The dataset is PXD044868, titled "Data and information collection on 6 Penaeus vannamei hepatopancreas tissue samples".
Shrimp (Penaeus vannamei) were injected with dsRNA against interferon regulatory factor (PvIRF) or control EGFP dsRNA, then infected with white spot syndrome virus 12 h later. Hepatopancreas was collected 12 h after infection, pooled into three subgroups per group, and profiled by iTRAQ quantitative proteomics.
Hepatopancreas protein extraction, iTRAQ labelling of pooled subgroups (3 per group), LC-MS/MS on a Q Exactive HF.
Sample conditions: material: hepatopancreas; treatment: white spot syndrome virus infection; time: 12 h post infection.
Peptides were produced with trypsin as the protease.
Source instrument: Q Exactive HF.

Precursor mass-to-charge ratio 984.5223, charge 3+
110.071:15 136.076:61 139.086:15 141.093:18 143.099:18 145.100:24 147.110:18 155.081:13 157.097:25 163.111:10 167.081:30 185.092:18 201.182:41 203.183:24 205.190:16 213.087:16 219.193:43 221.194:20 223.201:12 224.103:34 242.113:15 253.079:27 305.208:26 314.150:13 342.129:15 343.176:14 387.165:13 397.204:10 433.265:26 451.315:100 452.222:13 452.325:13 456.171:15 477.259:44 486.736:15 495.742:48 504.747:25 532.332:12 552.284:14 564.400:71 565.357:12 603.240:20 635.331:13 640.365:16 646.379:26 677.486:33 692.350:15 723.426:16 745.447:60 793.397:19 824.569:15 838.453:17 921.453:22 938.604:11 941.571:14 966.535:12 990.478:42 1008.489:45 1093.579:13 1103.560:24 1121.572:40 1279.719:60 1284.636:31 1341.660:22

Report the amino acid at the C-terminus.
Lysine (K)

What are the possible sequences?
(itraq8)-GDGTGTQSIYGPSFPDENFILK(itraq8)
Est. probability: 90%

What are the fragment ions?
451.32: y1+ | 564.40: y2+ | 677.49: y3+ | 938.60: y5+ | 1279.72: y8+ | 640.37: y8++ | 477.26: b2+ | 635.33: b4+ | 692.35: b5+ | 793.40: b6+ | 921.45: b7+ | 1008.49: b8+ | 1121.57: b9+ | 1284.64: b10+ | 1341.66: b11+ | 990.48: b8-H2O+ | 1103.56: b9-H2O+ | 1093.58: a9+ | 155.08: int. GP | 157.10: int. PS-CO | 167.08: int. PS-H2O | 185.09: int. PS | 213.09: int. PD | 224.10: int. GPS-H2O | 242.11: int. GPS | 342.13: int. PDE | 456.17: int. PDEN | 603.24: int. PDENF | 136.08: imm(Y)